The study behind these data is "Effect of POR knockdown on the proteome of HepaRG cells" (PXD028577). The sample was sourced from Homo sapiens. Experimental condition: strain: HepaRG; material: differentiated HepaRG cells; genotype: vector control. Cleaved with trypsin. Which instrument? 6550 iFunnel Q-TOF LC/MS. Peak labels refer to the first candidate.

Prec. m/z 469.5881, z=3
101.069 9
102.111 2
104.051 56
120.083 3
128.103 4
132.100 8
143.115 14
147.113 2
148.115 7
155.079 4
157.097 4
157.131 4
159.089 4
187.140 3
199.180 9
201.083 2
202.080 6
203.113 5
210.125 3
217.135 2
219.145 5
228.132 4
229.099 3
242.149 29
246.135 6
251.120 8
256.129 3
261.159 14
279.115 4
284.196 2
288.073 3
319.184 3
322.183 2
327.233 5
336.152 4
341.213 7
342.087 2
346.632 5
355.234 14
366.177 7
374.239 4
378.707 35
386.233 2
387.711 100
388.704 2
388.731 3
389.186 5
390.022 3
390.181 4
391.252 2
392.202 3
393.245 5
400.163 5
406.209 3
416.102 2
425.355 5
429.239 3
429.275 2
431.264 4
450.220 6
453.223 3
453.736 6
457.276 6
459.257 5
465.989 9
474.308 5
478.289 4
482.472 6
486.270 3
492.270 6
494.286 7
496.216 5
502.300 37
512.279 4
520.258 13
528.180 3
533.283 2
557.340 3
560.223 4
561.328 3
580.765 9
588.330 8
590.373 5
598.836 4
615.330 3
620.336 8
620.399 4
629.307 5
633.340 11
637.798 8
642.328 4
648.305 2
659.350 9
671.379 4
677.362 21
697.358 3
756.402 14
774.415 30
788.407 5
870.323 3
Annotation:
y1 +K: 147.11
y3 +QM: 406.21
y5 +TI: 620.34
y6 +G: 677.36
y7 +P: 774.42
y7++: 387.71
b3 +AGL: 242.15
b4 +I: 355.23
b5 +F: 502.30
b6 +M: 633.34
y3-NH3: 389.19
y6-H2O: 659.35
y7-H2O: 756.40
y7-H2O++: 378.71
b6-H2O: 615.33
a2: 101.07
a5: 474.31
internal MP: 229.10
internal FM-CO: 251.12
internal PGT: 256.13
internal IF: 261.16
internal FM: 279.12
internal GLI: 284.20
internal LIF: 374.24
internal GLIF: 431.26
imm M: 104.05
Sequence: AGLIFMPGTIQMK - 99%
Modified residues: none; Chemical formula: C64H107N15O16S2; Mass error: -2.6 ppm; Share of listed intensity explained: 56%; Bonds covered: 8 of 12